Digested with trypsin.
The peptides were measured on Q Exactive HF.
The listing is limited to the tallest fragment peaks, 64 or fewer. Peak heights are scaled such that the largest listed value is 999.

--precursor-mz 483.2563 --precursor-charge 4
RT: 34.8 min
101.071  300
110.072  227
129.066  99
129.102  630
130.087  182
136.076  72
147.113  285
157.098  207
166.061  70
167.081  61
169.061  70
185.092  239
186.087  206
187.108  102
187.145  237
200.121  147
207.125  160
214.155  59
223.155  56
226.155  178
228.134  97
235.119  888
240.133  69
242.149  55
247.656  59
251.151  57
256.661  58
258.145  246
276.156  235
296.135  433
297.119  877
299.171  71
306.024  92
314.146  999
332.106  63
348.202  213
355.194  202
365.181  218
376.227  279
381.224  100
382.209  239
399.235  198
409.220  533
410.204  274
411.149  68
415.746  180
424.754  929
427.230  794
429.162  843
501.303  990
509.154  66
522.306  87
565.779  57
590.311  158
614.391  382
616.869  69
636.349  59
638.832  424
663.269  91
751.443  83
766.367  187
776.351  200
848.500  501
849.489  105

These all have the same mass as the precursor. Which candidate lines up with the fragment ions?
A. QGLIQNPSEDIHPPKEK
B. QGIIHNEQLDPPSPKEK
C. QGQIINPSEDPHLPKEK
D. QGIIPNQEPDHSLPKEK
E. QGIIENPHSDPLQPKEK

Option C. Looking at matched b and y ions, we get 11 for A, 6 for B, 13 for C, 8 for D and 6 for E.

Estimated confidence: almost certain
Assigned peaks: b3 = 314.146, y4 = 501.303, y7++ = 424.754, int. PH = 235.119, b3-NH3 = 297.119, int. PSED = 429.162, b4 = 427.230, y1-H2O = 129.102, b4-H2O = 409.220, y7 = 848.500, b3-H2O = 296.135, y11++ = 638.832, y5 = 614.391, a1 = 101.071, y1 = 147.113, y6++ = 376.227, b4-NH3 = 410.204, y2-H2O = 258.145, int. PS = 185.092, y2 = 276.156, imm(H) = 110.072, int. PHL = 348.202, int. PS-CO = 157.098, b2 = 186.087, a4 = 399.235, y1-NH3 = 130.087, y7-H2O++ = 415.746, int. PK = 226.155, int. PH-CO = 207.125, y10++ = 590.311, int. IN = 228.134, int. PSEDPH = 663.269, b5-H2O = 522.306, y6 = 751.443, int. GQI = 299.171, b2-NH3 = 169.061, int. PS-H2O = 167.081, b6-H2O = 636.349, int. HL = 251.151, int. HL-CO = 223.155, y4-H2O++ = 242.149